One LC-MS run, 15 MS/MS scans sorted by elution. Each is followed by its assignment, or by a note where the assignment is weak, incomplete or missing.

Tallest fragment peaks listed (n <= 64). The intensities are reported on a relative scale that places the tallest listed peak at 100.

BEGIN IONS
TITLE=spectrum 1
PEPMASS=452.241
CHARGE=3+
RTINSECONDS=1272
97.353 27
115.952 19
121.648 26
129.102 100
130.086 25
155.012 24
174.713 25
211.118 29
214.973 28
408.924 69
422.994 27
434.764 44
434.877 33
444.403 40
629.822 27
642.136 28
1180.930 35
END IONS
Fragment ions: none
Proposed sequence: not identified

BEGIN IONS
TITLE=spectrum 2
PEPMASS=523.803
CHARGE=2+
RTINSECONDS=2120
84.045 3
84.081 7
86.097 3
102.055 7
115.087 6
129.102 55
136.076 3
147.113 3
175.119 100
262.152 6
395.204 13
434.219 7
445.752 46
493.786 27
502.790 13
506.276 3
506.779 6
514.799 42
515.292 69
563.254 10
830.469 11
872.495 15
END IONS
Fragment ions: none
Proposed sequence: not identified

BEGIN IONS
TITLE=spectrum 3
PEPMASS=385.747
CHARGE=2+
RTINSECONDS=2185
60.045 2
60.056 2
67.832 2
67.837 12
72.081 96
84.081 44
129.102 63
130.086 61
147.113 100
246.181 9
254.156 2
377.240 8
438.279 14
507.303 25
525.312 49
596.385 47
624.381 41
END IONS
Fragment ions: 147.113 is y1, 72.081 is imm(V), 129.102 is y1-18, 130.086 is y1-17, 525.312 is b5, 596.385 is a6, 84.081 is imm(K-17), 624.381 is b6, 507.303 is b5-18, 438.279 is b4, 246.181 is y2, 60.045 is imm(S), 254.156 is b5-18^2
Proposed sequence: RAPLSVK 0.70

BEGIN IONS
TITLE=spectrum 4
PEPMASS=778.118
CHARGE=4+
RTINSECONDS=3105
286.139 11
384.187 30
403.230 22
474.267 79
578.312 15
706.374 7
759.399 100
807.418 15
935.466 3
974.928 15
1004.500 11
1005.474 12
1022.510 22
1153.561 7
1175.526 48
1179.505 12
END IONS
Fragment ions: none
Proposed sequence: not identified

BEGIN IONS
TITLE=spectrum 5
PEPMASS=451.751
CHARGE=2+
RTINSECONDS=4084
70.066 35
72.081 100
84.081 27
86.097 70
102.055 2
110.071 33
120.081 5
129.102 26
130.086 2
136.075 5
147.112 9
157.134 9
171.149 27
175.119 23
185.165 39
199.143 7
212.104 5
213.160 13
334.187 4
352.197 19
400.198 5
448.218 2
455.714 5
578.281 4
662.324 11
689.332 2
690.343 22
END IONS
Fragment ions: 72.081 is imm(V), 86.097 is imm(L/I), 185.165 is a2, 175.119 is y1, 690.343 is y6, 213.160 is b2, 102.055 is imm(E), 448.218 is y4
Proposed sequence: LVLEGTDR 0.25

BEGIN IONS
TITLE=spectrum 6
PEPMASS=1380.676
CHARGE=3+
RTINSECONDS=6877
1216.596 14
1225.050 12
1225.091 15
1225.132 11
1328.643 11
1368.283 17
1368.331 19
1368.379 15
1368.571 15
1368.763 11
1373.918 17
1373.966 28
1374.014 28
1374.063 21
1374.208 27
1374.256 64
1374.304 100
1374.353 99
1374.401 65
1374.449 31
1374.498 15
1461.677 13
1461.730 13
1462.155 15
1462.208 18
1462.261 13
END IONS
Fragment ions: none
Proposed sequence: unknown

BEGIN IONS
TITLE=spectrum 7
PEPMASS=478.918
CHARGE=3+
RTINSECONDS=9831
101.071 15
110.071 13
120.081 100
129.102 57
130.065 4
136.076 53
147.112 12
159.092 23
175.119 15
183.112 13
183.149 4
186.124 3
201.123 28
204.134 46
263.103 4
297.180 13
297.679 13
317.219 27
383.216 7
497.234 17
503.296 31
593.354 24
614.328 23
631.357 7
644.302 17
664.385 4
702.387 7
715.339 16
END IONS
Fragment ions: 120.081 is imm(F), 129.102 is y1-18, 204.134 is y2, 503.296 is y4, 317.219 is y3, 159.092 is imm(W), 614.328 is y5-17, 644.302 is b6-18, 497.234 is b5-18, 715.339 is b7-18, 101.071 is imm(Q), 147.112 is y1, 702.387 is y6, 631.357 is y5, 186.124 is y2-18
Proposed sequence: EDAKAFAAQWLGK 0.99
Backbone bonds with an ion: 6 of 12
From protein: Succinate--CoA ligase [ADP-forming] subunit beta (sucC, Q88FB2)
Position in protein: 67-79
Residues the ladder does not order: E1-A7

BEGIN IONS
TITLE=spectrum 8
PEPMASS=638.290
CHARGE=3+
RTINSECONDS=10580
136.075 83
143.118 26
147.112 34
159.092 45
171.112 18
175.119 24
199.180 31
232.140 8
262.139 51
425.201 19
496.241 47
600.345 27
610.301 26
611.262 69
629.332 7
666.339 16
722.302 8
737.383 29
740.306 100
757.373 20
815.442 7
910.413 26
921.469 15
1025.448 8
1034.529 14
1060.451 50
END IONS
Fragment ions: 740.306 is y6, 136.075 is imm(Y), 611.262 is y5, 262.139 is y2, 1060.451 is b9, 496.241 is y4, 147.112 is y1, 199.180 is a2, 910.413 is y8, 143.118 is internal GL-28, 610.301 is b5, 757.373 is b6, 425.201 is y3, 171.112 is internal GL, 722.302 is y6-18, 1025.448 is y9
Proposed sequence: IIDHMFMDGLEDAYDK 0.99
Backbone bonds with an ion: 11 of 15
From protein: Acetyl-CoA acetyltransferase (PP_2215, Q88KS4)
Position in protein: 143-158
Residues the ladder does not order: I1-M5

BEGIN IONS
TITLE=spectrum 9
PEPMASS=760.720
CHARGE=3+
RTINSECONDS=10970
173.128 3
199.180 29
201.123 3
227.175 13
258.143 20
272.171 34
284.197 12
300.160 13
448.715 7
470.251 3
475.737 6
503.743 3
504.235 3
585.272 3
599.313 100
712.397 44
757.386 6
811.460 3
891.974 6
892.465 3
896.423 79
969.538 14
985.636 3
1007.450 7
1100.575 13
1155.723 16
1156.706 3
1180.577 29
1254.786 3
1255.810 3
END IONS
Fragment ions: 599.313 is y5, 712.397 is y6, 272.171 is y2, 1180.577 is b12, 258.143 is b3, 969.538 is y9, 1100.575 is y10, 300.160 is y5^2, 475.737 is b10^2, 201.123 is internal TV, 173.128 is internal TV-28, 811.460 is y7
Proposed sequence: SGLAAEQVGHMVMGTVIPTEPR 0.90
Backbone bonds with an ion: 8 of 21
From protein: Beta-ketothiolase BktB (bktB, Q88GH0)
Position in protein: 43-64
Residues the ladder does not order: S1-L3, A4-H10, M11-V12, G14-T15, P18-E20, P21-R22

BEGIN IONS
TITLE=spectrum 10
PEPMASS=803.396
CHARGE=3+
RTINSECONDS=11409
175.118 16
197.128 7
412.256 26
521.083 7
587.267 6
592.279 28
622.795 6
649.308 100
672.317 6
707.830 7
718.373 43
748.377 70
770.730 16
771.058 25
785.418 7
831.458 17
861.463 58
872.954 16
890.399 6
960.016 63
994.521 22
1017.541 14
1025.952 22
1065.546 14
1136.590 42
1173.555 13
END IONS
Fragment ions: 649.308 is y6, 748.377 is y7, 861.463 is y8, 592.279 is y5, 994.521 is y20^2, 175.118 is y1, 1017.541 is y10, 785.418 is y16^2, 197.128 is internal PV
Proposed sequence: M[Oxidation]SDAPSYAAPVEVGGVIVGGTVC[Carbamidomethyl]R 0.90
Backbone bonds with an ion: 8 of 23
From protein: NADP-dependent oxidoreductase (M8C81_11115, A0AAW5HK89)
Position in protein: 58-81
Residues the ladder does not order: M1-A4, P5-A8, A9-G14, G15-V16, G20-C23

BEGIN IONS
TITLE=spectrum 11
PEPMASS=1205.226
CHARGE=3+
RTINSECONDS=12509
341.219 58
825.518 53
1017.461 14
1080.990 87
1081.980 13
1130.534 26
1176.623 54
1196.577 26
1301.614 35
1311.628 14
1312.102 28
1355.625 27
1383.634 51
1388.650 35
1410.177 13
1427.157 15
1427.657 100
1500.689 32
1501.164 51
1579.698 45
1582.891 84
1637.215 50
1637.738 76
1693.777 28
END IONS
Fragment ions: none
Proposed sequence: no reliable match

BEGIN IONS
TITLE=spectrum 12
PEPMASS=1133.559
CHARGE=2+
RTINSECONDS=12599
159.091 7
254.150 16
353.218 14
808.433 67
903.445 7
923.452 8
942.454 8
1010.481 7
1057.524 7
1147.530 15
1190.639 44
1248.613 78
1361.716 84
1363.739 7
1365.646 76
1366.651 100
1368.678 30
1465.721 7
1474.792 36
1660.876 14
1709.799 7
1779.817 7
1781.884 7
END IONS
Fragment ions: none
Proposed sequence: unassigned

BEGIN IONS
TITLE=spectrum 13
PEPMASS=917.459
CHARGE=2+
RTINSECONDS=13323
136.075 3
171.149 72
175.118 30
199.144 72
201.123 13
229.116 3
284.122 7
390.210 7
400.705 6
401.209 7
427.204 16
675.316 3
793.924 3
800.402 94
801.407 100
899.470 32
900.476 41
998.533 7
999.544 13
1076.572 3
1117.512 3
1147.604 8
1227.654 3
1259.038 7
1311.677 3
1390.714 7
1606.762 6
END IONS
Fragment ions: none
Proposed sequence: unknown

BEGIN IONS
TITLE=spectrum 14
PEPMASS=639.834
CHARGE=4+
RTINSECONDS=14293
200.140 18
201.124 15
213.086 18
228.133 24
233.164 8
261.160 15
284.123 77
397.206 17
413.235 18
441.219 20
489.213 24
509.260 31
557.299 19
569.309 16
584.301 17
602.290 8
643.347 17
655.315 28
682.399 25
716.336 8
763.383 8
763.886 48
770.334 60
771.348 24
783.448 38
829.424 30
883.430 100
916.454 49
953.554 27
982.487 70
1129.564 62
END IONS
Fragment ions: none
Proposed sequence: none found

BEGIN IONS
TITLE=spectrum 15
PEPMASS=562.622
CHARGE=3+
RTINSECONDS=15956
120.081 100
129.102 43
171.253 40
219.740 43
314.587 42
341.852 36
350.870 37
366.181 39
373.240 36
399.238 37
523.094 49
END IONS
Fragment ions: none
Proposed sequence: no confident match

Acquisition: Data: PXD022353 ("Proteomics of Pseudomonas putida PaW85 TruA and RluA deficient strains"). Sample species: Pseudomonas putida KT2440. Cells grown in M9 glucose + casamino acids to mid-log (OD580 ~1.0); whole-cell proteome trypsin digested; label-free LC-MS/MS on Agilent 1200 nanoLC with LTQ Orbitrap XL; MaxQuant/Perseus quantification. Sample details: strain: PaW85 (KT2440 isogenic); material: whole cells; genotype: truA deletion; medium: M9 glucose + casamino acids; time: mid-log phase. Enzyme: trypsin. Data acquired on LTQ Orbitrap XL.